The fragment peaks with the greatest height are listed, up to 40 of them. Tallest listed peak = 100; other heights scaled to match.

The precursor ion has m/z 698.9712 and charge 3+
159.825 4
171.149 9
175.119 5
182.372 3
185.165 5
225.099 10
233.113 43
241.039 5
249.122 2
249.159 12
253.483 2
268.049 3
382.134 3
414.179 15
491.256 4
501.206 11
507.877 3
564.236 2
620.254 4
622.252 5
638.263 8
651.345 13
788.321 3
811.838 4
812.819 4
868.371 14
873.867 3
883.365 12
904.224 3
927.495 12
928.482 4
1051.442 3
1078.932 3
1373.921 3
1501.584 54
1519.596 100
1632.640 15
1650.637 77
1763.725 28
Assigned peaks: 233.113 y2 +VD, 414.179 b3 +EFH, 501.206 b4 +S, 638.263 b5 +H, 1051.442 b8 +EFH, 1519.596 b12, 1650.637 b13 +M, 1763.725 b14 +L, 620.254 b5-H2O, 1501.584 b12-H2O, 1632.640 b13-H2O, 249.122 a2, 225.099 internal HS, 382.134 internal HED
Candidate peptides:
1) EFHSHEFHSHEDMLVVD, near certain
PTMs: none | Chemical formula: C92H127N25O30S | Monoisotopic mass: 2093.8901 Da | Precursor error: +0.8 ppm | Intensity explained: 73% | Backbone bonds with an ion: 8 of 16 | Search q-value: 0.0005 | Protein match: Osteopontin (SPP1, P10451) | Species: Homo sapiens | Neutral mass: 2093.892 Da

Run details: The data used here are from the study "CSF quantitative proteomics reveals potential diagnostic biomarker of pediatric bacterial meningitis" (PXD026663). The sample analysed here came from Homo sapiens. Experimental condition: material: cerebrospinal fluid. Peptides were produced with trypsin as the protease. The mass spectrometer was Q Exactive. The software merged each recognised isotope cluster into one peak at charge 1.